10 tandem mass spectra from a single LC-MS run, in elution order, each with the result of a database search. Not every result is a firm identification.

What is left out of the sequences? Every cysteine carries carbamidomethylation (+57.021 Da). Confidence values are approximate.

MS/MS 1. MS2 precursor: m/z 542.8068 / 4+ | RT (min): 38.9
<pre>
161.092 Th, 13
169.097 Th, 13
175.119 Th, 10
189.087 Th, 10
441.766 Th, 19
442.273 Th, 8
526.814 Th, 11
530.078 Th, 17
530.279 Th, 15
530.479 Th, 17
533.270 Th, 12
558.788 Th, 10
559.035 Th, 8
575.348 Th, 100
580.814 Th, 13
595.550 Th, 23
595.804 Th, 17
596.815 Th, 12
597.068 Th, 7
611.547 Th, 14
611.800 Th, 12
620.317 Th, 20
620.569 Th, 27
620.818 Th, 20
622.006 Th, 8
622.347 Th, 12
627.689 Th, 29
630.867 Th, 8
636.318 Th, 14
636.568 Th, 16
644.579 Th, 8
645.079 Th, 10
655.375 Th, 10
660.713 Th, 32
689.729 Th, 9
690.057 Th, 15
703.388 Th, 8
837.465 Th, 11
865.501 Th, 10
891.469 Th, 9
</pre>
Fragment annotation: y1 (175.119) | y7(2+) (441.766) | y9(2+) (526.814) | y10(2+) (575.348) | y15(3+) (627.689) | y16(3+) (660.713) | y17(3+) (689.729) | b2 (189.087) | b7 (891.469) | b9(2+) (558.788) | y7-NH3 (865.501) | y11-NH3(2+) (630.867) | a2 (161.092) | int. PA (169.097)
Suggested sequence: TSVYR[+28.0313]QQQPAVPQGQR[+28.0313]LR
Match confidence: 35%
Measured neutral mass: 2167.198 Da

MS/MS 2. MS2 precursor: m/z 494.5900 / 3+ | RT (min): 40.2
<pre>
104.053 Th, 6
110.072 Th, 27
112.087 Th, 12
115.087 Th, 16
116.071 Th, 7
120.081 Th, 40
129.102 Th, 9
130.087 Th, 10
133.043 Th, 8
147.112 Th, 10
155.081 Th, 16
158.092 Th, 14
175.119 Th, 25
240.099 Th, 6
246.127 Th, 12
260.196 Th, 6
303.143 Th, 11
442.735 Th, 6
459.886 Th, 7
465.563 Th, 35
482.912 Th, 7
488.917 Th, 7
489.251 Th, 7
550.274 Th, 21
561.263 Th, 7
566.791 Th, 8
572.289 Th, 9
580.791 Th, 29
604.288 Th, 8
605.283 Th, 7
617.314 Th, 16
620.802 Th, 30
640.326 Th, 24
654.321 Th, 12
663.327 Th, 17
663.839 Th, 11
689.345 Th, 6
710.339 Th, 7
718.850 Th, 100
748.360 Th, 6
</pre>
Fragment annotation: y1 (175.119) | y5 (550.274) | y11(2+) (620.802) | b6 (617.314) | b7 (748.360) | b11(2+) (580.791) | b12(2+) (654.321) | y1-NH3 (158.092) | precursor-NH3(3+) (488.917) | immonium M (104.053) | immonium R-NH3 (112.087) | immonium F (120.081) | precursor-NH3(3+) M+1 (489.251)
Suggested sequence: GR[+28.0313]GGFNMR[+28.0313]GGNFR
Match confidence: 85%
Calculated mass: 1480.7470 Da
Mass error: +0.8 ppm
Backbone bonds with an ion: 6 of 12
Source protein: Heterogeneous nuclear ribonucleoprotein U (HNRNPU, Q00839)
Residues: 708-720
Protein's organism: Homo sapiens
Measured neutral mass: 1480.748 Da

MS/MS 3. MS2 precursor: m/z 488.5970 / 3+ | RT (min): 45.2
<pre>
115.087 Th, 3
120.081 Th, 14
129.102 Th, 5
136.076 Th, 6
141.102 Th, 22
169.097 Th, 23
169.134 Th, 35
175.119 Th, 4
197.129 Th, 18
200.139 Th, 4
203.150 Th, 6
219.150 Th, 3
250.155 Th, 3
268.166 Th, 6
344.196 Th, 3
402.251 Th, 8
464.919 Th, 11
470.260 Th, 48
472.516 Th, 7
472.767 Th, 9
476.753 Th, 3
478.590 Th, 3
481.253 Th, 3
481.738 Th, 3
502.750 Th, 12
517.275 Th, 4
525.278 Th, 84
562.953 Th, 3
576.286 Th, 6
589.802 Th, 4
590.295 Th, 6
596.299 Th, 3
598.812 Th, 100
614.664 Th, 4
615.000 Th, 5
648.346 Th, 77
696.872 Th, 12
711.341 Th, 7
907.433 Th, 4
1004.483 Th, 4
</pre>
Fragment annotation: y1 (203.150) | y6 (711.341) | y8(2+) (476.753) | y9(2+) (525.278) | y10(2+) (598.812) | y11(2+) (648.346) | y12(2+) (696.872) | y12(3+) (464.919) | b2 (169.097) | b3 (268.166) | y10-H2O(2+) (589.802) | y10-NH3(2+) (590.295) | b3-H2O (250.155) | a2 (141.102) | int. PV-CO (169.134) | int. PV (197.129) | int. PVF (344.196) | immonium F (120.081) | immonium Y (136.076)
Suggested sequence: APVFPGR[+28.0313]GSYSNR[+28.0313]
Match confidence: 85%
Calculated mass: 1462.7681 Da
Mass error: +0.7 ppm
Backbone bonds with an ion: 7 of 12
Source protein: Heterogeneous nuclear ribonucleoprotein U (HNRNPU, Q00839)
Residues: 756-768
Protein's organism: Homo sapiens
Measured neutral mass: 1462.769 Da

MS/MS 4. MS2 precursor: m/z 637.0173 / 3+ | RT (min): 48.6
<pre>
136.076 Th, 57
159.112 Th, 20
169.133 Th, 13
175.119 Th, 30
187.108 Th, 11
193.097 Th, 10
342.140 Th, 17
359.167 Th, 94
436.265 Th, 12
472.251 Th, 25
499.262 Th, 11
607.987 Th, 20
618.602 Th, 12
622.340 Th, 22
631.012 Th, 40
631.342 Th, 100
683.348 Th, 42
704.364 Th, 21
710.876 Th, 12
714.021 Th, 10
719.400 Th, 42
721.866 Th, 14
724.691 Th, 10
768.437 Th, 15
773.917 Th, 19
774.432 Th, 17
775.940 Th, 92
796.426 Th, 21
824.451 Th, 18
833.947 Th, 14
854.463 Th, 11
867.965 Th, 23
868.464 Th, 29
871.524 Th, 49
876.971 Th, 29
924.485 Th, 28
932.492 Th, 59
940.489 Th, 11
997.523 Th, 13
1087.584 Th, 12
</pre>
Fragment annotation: y1 (175.119) | y7 (704.364) | y15(2+) (719.400) | y16(2+) (775.940) | y18(2+) (876.971) | b3 (359.167) | b4 (472.251) | b7 (683.348) | b8 (796.426) | b10 (924.485) | b16(2+) (773.917) | b17(2+) (824.451) | b18(2+) (867.965) | y18-NH3(2+) (868.464) | b3-NH3 (342.140) | a8 (768.437) | precursor-H2O(3+) (631.012) | precursor-NH3(3+) (631.342)
Suggested sequence: RSDLPGGLAGPR[+28.0313]GGLNTSR
Match confidence: 85%
Calculated mass: 1908.0290 Da
Mass error: +0.6 ppm
Backbone bonds with an ion: 10 of 18
Source protein: Myocyte-specific enhancer factor 2B (MEF2B, Q02080)
Residues: 208-226
Protein's organism: Homo sapiens
Measured neutral mass: 1908.030 Da

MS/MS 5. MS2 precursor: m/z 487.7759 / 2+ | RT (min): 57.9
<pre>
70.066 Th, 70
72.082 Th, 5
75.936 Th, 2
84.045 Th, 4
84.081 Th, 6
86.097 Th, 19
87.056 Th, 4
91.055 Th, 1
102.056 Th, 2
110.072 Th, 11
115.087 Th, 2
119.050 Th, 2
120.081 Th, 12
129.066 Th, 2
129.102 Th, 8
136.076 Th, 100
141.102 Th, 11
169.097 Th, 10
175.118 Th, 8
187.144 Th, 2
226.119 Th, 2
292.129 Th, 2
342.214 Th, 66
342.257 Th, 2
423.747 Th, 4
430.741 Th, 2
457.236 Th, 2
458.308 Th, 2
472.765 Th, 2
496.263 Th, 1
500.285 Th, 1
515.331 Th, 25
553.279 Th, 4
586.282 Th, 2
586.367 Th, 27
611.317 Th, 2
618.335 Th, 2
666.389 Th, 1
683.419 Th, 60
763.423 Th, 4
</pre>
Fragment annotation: y1 (175.118) | y4 (458.308) | y5 (515.331) | y6 (586.367) | y7 (683.419) | y7(2+) (342.214) | y8(2+) (423.747) | b2 (129.066) | b3 (292.129) | y7-NH3 (666.389) | int. PA-CO (141.102) | int. PA (169.097) | int. PAG (226.119) | immonium P (70.066) | immonium L/I (86.097) | immonium Y (136.076)
Suggested sequence: AGYPAGGLLR
Match confidence: 99%
Calculated mass: 973.5345 Da
Mass error: +2.8 ppm
Backbone bonds with an ion: 6 of 9
Source protein: Helicase ARIP4 (RAD54L2, Q9Y4B4)
Residues: 1424-1433
Protein's organism: Homo sapiens
Measured neutral mass: 973.537 Da

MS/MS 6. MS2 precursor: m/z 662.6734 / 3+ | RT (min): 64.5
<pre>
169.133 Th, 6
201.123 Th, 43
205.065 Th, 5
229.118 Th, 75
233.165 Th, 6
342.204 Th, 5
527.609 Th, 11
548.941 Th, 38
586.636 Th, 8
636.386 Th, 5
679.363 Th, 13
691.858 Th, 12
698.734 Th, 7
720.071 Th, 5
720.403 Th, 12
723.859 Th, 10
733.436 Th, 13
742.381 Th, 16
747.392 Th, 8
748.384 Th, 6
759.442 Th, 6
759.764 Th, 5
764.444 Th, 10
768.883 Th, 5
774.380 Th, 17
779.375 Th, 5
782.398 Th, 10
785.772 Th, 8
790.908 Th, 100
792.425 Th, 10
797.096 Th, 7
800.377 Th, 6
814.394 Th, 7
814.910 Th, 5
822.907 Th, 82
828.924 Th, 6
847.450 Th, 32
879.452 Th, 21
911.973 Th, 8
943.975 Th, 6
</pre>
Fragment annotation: y6 (679.363) | y11(2+) (723.859) | y12(2+) (774.380) | y13(2+) (822.907) | y13(3+) (548.941) | y14(2+) (879.452) | y14(3+) (586.636) | y15(2+) (943.975) | b2 (229.118) | b3 (342.204) | y11-CH4SO(2+) (691.858) | y12-CH4SO(2+) (742.381) | y13-CH4SO(2+) (790.908) | y13-NH3(2+) (814.394) | y14-CH4SO(2+) (847.450) | y15-CH4SO(2+) (911.973) | a2 (201.123)
Suggested sequence: VELPTCM[+15.9949]YR[+28.0313]LPNVHGR
Match confidence: 40%
Measured neutral mass: 1984.998 Da

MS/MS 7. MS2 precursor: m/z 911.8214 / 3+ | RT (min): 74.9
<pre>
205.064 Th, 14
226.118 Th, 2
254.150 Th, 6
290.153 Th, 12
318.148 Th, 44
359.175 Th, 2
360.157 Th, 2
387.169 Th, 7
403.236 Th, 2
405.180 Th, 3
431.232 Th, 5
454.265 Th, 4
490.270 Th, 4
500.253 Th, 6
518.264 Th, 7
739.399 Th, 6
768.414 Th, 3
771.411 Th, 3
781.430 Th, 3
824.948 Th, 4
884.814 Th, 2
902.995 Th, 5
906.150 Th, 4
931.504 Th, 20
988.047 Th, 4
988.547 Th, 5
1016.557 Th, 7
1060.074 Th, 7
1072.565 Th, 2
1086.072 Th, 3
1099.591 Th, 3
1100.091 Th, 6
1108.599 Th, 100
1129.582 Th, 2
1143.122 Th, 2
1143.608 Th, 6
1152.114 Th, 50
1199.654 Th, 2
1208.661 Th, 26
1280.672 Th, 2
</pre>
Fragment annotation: y8 (771.411) | y11 (1072.565) | y12 (1143.608) | y13 (1280.672) | y15(2+) (781.430) | y16(2+) (824.948) | y18(2+) (902.995) | y19(2+) (931.504) | y20(2+) (988.047) | y21(2+) (1016.557) | y22(2+) (1060.074) | y23(2+) (1108.599) | y24(2+) (1152.114) | y25(2+) (1208.661) | b2 (205.064) | b3 (318.148) | b4 (431.232) | b5 (518.264) | y23-H2O(2+) (1099.591) | y23-NH3(2+) (1100.091) | y25-H2O(2+) (1199.654) | b3-CH4SO (254.150) | b5-CH4SO (454.265) | b5-H2O (500.253) | a3 (290.153) | a4 (403.236) | a5 (490.270) | precursor-NH3(3+) (906.150) | y20(2+) M+1 (988.547)
Suggested sequence: M[+15.9949]GLLSPSGIGGVSPR[+28.0313]HALTSPSLGGQGR
Match confidence: 85%
Calculated mass: 2732.4392 Da
Mass error: +1.2 ppm
Backbone bonds with an ion: 15 of 27
Source protein: Protein Smaug homolog 2 (SAMD4B, Q5PRF9)
Residues: 588-615
Protein's organism: Homo sapiens
Measured neutral mass: 2732.442 Da

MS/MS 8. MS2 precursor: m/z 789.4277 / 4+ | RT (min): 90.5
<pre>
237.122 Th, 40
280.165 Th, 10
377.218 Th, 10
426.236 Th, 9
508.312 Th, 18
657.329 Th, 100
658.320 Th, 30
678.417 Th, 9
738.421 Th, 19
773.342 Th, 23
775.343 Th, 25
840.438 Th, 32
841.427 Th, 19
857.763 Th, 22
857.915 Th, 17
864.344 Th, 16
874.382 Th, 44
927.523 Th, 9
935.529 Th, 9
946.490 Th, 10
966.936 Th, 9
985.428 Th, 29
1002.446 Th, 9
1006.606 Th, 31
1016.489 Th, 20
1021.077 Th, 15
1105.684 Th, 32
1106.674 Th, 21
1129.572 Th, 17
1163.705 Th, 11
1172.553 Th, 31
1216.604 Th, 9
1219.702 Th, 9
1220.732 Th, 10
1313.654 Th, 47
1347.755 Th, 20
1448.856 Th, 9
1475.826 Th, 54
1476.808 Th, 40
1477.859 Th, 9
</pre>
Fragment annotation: y6 (658.320) | y7 (773.342) | y8 (874.382) | y9 (1002.446) | y11 (1172.553) | y16(2+) (840.438) | b9 (1006.606) | b10 (1105.684) | b12 (1219.702) | b13 (1347.755) | b14 (1475.826) | b14(2+) (738.421) | b18(2+) (935.529) | y9-NH3 (985.428) | y20-H2O(2+) (1016.489) | y24-H2O(2+) (1216.604) | int. PPSLI (508.312)
Suggested sequence: LNPR[+28.0313]PVLSTVGGQQPPSLIGIQTDSQSSLH
Match confidence: 35%
Measured neutral mass: 3153.682 Da

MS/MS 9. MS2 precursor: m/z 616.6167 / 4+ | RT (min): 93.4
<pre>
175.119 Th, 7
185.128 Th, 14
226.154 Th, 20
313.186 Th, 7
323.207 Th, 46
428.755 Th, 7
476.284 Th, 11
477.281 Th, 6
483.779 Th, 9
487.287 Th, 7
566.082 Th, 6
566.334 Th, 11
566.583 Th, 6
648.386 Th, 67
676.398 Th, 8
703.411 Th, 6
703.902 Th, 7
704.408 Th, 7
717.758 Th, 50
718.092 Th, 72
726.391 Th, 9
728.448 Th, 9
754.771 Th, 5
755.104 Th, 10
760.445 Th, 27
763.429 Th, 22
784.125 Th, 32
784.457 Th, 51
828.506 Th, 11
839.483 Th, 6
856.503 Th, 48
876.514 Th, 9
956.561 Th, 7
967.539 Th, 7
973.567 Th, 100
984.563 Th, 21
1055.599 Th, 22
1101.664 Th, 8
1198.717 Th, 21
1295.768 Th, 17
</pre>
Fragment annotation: y1 (175.119) | y4 (476.284) | y6 (676.398) | y7 (763.429) | y8 (876.514) | y9 (973.567) | y9(2+) (487.287) | y10 (1101.664) | y11 (1198.717) | y12 (1295.768) | y12(2+) (648.386) | y19(3+) (717.758) | y20(3+) (760.445) | y21(3+) (784.125) | b2 (185.128) | b3 (313.186) | y13-H2O(2+) (703.411) | y13-NH3(2+) (703.902) | int. PK (226.154) | int. PPK (323.207) | int. PVR[+28.0313]SFL (728.448) | y13-NH3(2+) M+1 (704.408) | y19(3+) M+1 (718.092) | y21(3+) M+1 (784.457)
Suggested sequence: IAQPVR[+28.0313]SFLQPPKPLSSLSTLR
Match confidence: 80%
Measured neutral mass: 2462.438 Da

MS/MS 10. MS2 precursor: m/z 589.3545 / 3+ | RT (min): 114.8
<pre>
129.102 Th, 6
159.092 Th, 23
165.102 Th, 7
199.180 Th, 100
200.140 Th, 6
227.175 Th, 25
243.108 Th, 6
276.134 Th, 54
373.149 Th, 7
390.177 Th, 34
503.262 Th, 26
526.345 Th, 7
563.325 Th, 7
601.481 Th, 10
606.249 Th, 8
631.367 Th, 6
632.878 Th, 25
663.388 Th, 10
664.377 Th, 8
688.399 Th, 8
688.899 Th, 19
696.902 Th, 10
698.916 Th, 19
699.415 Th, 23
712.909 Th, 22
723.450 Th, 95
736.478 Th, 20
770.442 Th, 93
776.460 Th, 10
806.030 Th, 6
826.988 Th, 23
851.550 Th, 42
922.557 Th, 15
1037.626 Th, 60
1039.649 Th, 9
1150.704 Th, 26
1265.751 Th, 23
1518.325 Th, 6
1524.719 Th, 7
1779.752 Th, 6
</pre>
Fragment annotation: y6 (723.450) | y7 (851.550) | y8 (1037.626) | y9 (1150.704) | y10(2+) (632.878) | y11(2+) (696.902) | y12(2+) (770.442) | y13(2+) (826.988) | b2 (227.175) | b12(2+) (776.460) | y11-NH3(2+) (688.399) | a2 (199.180) | int. QN (243.108) | int. FQ (276.134) | int. FQN (390.177) | int. LFQN (503.262) | immonium W (159.092)
Suggested sequence: LLFQNLWKPR[+28.0313]LNVP
Match confidence: 85%
Calculated mass: 1765.0403 Da
Mass error: +0.8 ppm
Backbone bonds with an ion: 9 of 13
Source protein: Eukaryotic translation initiation factor 4E type 2 (EIF4E2, O60573)
Residues: 232-245
Protein's organism: Homo sapiens
Measured neutral mass: 1765.042 Da

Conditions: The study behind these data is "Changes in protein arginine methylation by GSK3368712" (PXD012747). Sample organism: Homo sapiens. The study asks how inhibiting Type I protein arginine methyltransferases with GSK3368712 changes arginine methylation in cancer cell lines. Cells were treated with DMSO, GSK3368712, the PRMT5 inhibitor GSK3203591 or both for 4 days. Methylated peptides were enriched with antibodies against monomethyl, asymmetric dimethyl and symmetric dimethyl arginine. Cleavage enzyme: trypsin. Fragmented using HCD.